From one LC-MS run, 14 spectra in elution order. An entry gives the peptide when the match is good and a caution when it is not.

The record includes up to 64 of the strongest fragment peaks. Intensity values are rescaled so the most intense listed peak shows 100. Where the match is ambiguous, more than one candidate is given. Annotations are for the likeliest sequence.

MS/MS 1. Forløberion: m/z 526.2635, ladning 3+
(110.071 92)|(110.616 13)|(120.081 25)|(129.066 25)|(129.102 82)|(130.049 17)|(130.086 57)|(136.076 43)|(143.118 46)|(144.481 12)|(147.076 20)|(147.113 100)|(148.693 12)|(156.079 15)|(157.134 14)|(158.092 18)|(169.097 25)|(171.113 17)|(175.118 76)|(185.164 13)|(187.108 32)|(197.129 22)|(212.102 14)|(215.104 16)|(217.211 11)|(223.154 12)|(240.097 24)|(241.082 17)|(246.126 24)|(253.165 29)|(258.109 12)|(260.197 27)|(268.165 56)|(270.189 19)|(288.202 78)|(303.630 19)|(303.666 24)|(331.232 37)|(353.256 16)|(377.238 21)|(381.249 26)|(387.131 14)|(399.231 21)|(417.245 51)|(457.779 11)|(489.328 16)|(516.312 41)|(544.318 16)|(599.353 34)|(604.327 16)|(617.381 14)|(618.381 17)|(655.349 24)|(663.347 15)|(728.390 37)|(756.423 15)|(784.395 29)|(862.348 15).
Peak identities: 175.118 [y1 +R], 288.202 [y2 +L], 417.245 [y3 +E], 516.312 [y4 +V], 663.347 [y5 +M[Oxidation]], 270.189 [b2 +LR], 399.231 [b3 +E], 655.349 [b5 +QQ], 784.395 [b6 +E], 158.092 [y1-NH3], 599.353 [y5-CH4SO], 728.390 [y6-CH4SO], 253.165 [b2-NH3]
Likeliest peptide: LREQQEEM[Oxidation]VELR as its M+1 isotope - 99%

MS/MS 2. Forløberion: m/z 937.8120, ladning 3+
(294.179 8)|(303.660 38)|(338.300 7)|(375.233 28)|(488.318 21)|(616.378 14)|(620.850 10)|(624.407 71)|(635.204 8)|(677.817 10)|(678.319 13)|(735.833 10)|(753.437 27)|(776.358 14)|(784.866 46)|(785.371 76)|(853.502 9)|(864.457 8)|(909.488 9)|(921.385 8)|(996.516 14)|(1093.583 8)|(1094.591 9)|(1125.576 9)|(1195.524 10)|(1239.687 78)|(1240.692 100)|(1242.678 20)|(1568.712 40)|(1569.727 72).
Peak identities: none
Likeliest peptide: none found

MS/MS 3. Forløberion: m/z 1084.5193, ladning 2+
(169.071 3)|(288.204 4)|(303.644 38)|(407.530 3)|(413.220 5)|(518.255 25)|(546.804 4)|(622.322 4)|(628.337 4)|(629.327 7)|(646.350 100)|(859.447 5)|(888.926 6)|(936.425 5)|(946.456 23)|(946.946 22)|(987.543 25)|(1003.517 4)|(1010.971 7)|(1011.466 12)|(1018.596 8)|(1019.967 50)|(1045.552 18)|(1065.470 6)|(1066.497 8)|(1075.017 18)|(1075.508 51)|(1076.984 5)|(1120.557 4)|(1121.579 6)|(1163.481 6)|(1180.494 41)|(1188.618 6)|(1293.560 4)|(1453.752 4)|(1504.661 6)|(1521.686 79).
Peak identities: 646.350 [y5], 987.543 [y8 +ILD], 413.220 [b3 +RQQ], 936.425 [b7], 1065.470 [b8 +E], 1180.494 [b9 +D], 1293.560 [b10 +I], 1521.686 [b12 +LD], 888.926 [b14++ +VR], 946.456 [b15++ +D], 1010.971 [b16++ +E], 628.337 [y5-H2O], 629.327 [y5-NH3], 1163.481 [b9-NH3], 1504.661 [b12-NH3], 1075.017 [parent-H2O++], 1075.508 [parent-NH3++], 1011.466 [b16++ isotope]
Likeliest peptide: RQQHQEEEDILDVRDEK as its M+1 isotope - 99%

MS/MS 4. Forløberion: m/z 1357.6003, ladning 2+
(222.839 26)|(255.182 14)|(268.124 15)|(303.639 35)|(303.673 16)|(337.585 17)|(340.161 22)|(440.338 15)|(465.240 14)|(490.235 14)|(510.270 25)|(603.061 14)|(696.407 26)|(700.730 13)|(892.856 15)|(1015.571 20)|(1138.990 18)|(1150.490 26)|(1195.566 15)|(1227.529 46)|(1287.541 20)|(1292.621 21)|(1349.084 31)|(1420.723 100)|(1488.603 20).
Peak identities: 490.235 [y4], 1150.490 [y10], 1287.541 [y11 +H], 1488.603 [y13 +NS], 340.161 [b3 +NPQ], 510.270 [b5 +VA], 1349.084 [parent-NH3++]
Likeliest peptide: NPQVASTWNEVNSHSN[Deamidated]AQC[Carbamidomethyl]VSNNR - 40%; or NPQVASTWNEVNSHSNAQ[Deamidated]C[Carbamidomethyl]VSNNR - 35%
The site of the modification is ambiguous.

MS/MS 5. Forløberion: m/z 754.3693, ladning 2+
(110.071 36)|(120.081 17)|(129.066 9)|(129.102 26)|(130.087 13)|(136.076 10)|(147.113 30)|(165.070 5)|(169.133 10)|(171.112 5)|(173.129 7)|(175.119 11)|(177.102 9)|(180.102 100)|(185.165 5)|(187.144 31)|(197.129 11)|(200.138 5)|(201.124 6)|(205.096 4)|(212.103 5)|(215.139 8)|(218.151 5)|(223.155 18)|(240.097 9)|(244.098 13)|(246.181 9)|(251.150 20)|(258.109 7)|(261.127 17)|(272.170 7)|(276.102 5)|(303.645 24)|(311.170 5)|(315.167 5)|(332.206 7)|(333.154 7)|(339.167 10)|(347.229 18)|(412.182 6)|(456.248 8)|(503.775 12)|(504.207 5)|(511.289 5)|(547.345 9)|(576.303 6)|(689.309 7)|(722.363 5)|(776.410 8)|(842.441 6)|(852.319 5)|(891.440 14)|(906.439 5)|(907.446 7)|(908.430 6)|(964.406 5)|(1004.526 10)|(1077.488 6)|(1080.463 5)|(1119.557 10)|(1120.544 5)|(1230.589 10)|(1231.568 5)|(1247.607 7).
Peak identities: 147.113 [y1 +K], 246.181 [y2 +V], 347.229 [y3 +T], 547.345 [y5 +SI], 776.410 [y7 +NN[Deamidated]], 891.440 [y8 +D], 1004.526 [y9 +L], 1119.557 [y10 +D], 1247.607 [y11 +Q], 261.127 [b2 +LM[Oxidation]], 504.207 [b4 +QD], 129.102 [y1-H2O], 130.087 [y1-NH3], 1230.589 [y11-NH3], 689.309 [y12-NH3++], 197.129 [b2-CH4SO]
Likeliest peptide: LM[Oxidation]QDLDNN[Deamidated]SITVK - 60%; or LM[Oxidation]QDLDN[Deamidated]NSITVK - 40%
The site of the modification is ambiguous.

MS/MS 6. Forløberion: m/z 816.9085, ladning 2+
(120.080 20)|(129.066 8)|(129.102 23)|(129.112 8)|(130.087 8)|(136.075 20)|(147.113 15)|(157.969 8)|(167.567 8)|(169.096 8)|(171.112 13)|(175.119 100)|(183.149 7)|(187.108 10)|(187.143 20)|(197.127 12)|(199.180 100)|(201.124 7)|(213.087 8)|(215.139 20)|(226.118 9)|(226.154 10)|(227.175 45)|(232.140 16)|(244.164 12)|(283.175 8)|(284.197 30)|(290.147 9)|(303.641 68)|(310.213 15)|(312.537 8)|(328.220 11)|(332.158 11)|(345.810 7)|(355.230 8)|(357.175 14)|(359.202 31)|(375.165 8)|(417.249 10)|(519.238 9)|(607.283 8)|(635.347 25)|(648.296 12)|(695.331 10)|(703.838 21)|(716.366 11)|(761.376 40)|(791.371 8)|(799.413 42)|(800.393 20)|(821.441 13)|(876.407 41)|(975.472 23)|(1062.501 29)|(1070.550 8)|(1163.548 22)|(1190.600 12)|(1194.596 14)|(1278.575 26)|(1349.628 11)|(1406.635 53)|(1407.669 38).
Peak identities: 175.119 [y1 +R], 232.140 [y2 +G], 648.296 [y5 +E[Carbamidomethyl]ET], 761.376 [y6 +L], 876.407 [y7 +D], 975.472 [y8 +V], 1062.501 [y9 +S], 1163.548 [y10 +T], 1278.575 [y11 +D], 1349.628 [y12 +A], 1406.635 [y13 +G], 227.175 [b2 +IL], 284.197 [b3 +G], 355.230 [b4 +A], 199.180 [a2], 129.066 [int(GA)], 169.096 [int(SV-H2O)], 171.112 [int(LG)], 187.108 [int(SV)], 357.175 [int(LGAD)], 129.112 [immonium R]
Likeliest peptide: ILGADTSVDLE[Carbamidomethyl]ETGR - 40%; or ILGADTSVDLEE[Carbamidomethyl]TGR - 35%
The site of the modification is ambiguous.

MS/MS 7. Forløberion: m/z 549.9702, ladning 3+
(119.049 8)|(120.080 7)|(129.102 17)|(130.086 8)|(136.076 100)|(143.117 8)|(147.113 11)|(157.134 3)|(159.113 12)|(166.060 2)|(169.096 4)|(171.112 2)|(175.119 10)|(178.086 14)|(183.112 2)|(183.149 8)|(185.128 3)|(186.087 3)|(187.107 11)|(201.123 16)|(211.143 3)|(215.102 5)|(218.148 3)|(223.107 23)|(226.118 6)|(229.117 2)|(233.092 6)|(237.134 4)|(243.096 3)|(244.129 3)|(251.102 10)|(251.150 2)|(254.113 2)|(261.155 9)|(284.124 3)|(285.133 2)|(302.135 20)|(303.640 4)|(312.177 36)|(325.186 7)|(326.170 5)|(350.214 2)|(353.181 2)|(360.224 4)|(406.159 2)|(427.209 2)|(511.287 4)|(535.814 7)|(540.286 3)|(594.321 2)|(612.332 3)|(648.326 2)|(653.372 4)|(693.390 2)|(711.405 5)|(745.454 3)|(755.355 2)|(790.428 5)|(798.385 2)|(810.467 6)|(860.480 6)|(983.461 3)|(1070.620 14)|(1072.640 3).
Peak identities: 147.113 [y1 +K], 261.155 [y2 +N], 360.224 [y3 +V], 745.454 [y6 +K[Carbamidomethyl]TV], 860.480 [y7 +D], 1070.620 [y9 +PL], 535.814 [y9++], 251.102 [b2 +YS], 129.102 [y1-H2O], 130.086 [y1-NH3], 244.129 [y2-NH3], 233.092 [b2-H2O], 223.107 [a2], 159.113 [int(SV-CO)], 169.096 [int(SV-H2O)], 183.112 [int(TV-H2O)], 183.149 [int(IP-CO)], 187.107 [int(SV)], 201.123 [int(TV)], 211.143 [int(IP)], 215.102 [int(VD)], 229.117 [int(DI)], 284.124 [int(SVD-H2O)], 302.135 [int(SVD)], 326.170 [int(DIP)], 511.287 [int(PLDK[Carbamidomethyl])], 612.332 [int(PLDK[Carbamidomethyl]T)], 711.405 [int(PLDK[Carbamidomethyl]TV)], 136.076 [immonium Y]
Likeliest peptide: YSVDIPLDK[Carbamidomethyl]TVVNK - 70%

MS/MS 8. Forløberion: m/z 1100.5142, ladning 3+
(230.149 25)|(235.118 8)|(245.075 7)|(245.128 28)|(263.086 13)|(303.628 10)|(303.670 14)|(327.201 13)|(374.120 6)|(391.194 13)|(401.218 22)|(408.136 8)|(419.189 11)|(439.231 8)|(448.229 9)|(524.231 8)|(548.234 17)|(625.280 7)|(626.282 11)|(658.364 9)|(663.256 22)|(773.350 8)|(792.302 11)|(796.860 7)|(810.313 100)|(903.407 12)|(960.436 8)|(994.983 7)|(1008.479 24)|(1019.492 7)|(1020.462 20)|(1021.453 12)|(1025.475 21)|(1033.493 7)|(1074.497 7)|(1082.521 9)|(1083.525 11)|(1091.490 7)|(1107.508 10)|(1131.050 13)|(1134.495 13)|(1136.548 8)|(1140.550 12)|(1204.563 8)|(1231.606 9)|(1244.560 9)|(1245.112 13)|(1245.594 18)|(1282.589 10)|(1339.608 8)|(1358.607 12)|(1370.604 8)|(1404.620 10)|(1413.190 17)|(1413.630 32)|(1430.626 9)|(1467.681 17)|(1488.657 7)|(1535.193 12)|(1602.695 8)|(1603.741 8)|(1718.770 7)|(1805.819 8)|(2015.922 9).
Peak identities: 263.086 [y2 +DE], 810.313 [y7], 1020.462 [y9 +PL], 1134.495 [y10 +N], 1370.604 [y12 +HV], 1467.681 [y13 +P], 1718.770 [y15 +HN], 1413.630 [y25++], 230.149 [b2 +TK], 327.201 [b3 +P], 1083.525 [b19++], 1140.550 [b20++ +N], 1245.594 [b22++ +PL], 245.075 [y2-H2O], 374.120 [y3-H2O], 792.302 [y7-H2O], 1404.620 [y25-H2O++], 1025.475 [b18-NH3++], 1074.497 [b19-H2O++], 235.118 [int(PH)], 245.128 [int(PF)], 408.136 [int(YED)], 419.189 [int(PTGY)], 448.229 [int(NPHV)], 548.234 [int(PTGYE)], 658.364 [int(PHVNPL)], 663.256 [int(PTGYED)]
Likeliest peptide: TKPFPWGDGN[Ammonia-loss]HTLFHNPHVNPLPTGYEDE - 30%; or TKPFPWGDGNHTLFHN[Ammonia-loss]PHVNPLPTGYEDE - 5%
The site of the modification is ambiguous.

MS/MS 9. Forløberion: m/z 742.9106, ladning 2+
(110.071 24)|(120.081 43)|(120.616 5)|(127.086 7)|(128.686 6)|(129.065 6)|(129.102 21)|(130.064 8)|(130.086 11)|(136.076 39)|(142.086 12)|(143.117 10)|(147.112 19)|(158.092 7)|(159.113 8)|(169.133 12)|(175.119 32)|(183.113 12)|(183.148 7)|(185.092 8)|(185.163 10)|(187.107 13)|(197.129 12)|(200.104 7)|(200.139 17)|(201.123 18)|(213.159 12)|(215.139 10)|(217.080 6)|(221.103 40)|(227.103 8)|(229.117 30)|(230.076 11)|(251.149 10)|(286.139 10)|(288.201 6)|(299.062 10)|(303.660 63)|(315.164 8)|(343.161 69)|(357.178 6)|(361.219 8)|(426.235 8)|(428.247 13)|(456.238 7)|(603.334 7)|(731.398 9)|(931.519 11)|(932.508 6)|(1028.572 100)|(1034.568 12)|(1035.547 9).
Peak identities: 175.119 [y1 +R], 361.219 [y3 +VS], 731.398 [y6 +QIE], 931.519 [y8 +SL], 1028.572 [y9 +P], 229.117 [b2 +LD], 343.161 [b3 +N], 456.238 [b4 +L], 158.092 [y1-NH3], 201.123 [a2], 315.164 [a3], 428.247 [a4], 426.235 [int(PSLQ)]
Likeliest peptide: LDNLPSLQIEVSR as its M+1 isotope - 99%

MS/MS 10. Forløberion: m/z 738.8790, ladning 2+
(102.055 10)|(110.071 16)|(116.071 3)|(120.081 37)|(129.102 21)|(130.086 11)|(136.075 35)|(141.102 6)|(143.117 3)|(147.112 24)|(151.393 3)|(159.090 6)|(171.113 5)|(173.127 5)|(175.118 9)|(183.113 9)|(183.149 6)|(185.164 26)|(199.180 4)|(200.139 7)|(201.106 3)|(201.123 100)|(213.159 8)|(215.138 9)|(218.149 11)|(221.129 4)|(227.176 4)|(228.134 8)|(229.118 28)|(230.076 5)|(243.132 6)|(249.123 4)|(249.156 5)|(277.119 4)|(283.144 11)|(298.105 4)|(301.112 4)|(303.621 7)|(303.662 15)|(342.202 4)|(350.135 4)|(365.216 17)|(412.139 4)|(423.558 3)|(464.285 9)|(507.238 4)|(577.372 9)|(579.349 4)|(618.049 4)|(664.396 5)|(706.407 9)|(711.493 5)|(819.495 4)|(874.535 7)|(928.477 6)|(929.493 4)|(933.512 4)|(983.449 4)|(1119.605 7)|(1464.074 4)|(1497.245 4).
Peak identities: 147.112 [y1 +K], 218.149 [y2 +A], 365.216 [y3 +F], 464.285 [y4 +V], 577.372 [y5 +I], 706.407 [y6 +E], 819.495 [y7 +I], 1119.605 [y10 +GEN], 229.118 [b2 +DL], 129.102 [y1-H2O], 130.086 [y1-NH3], 200.139 [y2-H2O], 201.123 [a2], 185.164 [int(IV-CO)], 213.159 [int(IV)], 215.138 [int(LE-CO)], 228.134 [int(NI)], 243.132 [int(LE)], 301.112 [int(GEN)], 342.202 [int(EIV)], 102.055 [immonium E], 120.081 [immonium F]
Likeliest peptide: DLEGENIEIVFAK - 99%

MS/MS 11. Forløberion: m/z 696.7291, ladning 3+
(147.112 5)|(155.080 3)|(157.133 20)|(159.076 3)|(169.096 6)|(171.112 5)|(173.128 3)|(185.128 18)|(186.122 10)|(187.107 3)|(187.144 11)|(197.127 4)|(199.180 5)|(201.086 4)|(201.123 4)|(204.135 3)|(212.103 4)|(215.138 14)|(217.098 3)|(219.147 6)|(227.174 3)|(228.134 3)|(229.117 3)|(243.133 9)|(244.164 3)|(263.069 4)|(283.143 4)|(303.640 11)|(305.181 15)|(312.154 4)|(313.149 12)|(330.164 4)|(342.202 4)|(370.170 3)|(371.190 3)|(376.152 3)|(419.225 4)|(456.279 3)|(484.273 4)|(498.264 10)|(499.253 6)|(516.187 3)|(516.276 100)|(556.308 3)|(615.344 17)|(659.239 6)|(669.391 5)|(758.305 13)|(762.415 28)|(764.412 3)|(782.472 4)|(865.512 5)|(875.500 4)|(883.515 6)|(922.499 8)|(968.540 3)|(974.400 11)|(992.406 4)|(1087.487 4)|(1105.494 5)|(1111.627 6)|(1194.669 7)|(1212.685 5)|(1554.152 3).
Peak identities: 147.112 [y1 +K], 244.164 [y2 +P], 762.415 [y6], 229.117 [b2 +DL], 330.164 [b3 +T], 556.308 [b9++], 922.499 [b15++], 312.154 [b3-H2O], 201.123 [a2]
Likeliest peptide: DLTELVQRRITYLQNPK as its M+1 isotope - 55%

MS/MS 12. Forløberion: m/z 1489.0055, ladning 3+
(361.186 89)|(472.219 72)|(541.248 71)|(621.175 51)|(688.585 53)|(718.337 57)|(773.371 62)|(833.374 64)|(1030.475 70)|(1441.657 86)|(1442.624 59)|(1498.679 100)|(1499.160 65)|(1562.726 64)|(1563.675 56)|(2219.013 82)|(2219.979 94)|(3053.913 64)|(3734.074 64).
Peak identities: 361.186 [y3 +EGR], 718.337 [y6 +DEL], 833.374 [y7 +D]
Likeliest peptide: SWLSDISKIDLESTIDMSC[Carbamidomethyl]AKYEFTDALLC[Carbamidomethyl]HDDELEGR as its M+2 isotope - 60%

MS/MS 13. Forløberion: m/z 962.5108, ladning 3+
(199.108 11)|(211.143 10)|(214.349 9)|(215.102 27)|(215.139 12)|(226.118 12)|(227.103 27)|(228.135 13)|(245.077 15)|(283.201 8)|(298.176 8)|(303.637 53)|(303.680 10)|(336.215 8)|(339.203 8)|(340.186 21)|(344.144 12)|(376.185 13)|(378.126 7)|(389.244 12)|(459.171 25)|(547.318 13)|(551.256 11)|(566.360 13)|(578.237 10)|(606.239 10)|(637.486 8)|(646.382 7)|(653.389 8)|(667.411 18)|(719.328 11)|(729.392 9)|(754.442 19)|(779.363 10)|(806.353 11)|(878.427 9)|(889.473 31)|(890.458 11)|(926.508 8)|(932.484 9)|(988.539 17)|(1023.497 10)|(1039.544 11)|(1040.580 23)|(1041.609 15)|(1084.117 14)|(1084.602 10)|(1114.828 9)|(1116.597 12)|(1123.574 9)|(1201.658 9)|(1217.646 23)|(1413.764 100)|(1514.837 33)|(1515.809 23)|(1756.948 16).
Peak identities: 547.318 [y5], 646.382 [y6 +V], 889.473 [y8 +NE], 988.539 [y9 +V], 1116.597 [y10 +Q], 1217.646 [y11 +T], 1413.764 [y13 +PV], 1756.948 [y16 +GK[Carbamidomethyl]T], 1040.580 [y19++ +PLL], 215.102 [b2 +DV], 344.144 [b3 +E], 459.171 [b4 +D], 606.239 [b5 +F], 719.328 [b6 +L], 806.353 [b7 +S], 926.508 [y17-H2O++], 199.108 [int(TP)], 211.143 [int(PL)], 215.139 [int(TL)], 228.135 [int(QV)], 245.077 [int(ED)], 298.176 [int(LSP)], 376.185 [int(DFL)], 667.411 [int(PLLGK[Carbamidomethyl]T)]
Likeliest peptide: DVEDFLSPLLGK[Carbamidomethyl]TPVTQVNEVTGTLR - 70%

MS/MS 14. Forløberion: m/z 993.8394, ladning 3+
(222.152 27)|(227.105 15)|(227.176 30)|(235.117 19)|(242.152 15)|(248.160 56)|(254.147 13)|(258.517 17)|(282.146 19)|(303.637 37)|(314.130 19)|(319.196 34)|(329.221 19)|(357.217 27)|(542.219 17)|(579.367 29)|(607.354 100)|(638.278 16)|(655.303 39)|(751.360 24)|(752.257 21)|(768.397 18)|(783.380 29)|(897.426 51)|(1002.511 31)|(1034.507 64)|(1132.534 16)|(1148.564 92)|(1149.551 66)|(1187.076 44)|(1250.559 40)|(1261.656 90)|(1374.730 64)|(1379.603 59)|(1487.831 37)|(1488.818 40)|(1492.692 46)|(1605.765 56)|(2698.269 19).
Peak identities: none
Likeliest peptide: no reliable match

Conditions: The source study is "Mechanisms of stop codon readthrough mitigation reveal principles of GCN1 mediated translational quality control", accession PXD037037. The study's record names Caenorhabditis elegans and Homo sapiens. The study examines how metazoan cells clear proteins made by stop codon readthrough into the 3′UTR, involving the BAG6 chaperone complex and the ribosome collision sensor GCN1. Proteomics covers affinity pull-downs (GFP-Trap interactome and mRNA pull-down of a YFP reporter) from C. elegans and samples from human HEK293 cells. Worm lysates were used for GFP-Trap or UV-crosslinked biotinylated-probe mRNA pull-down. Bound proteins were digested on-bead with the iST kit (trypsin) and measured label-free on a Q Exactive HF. The digestion used trypsin. Instrument: Q Exactive HF, HCD.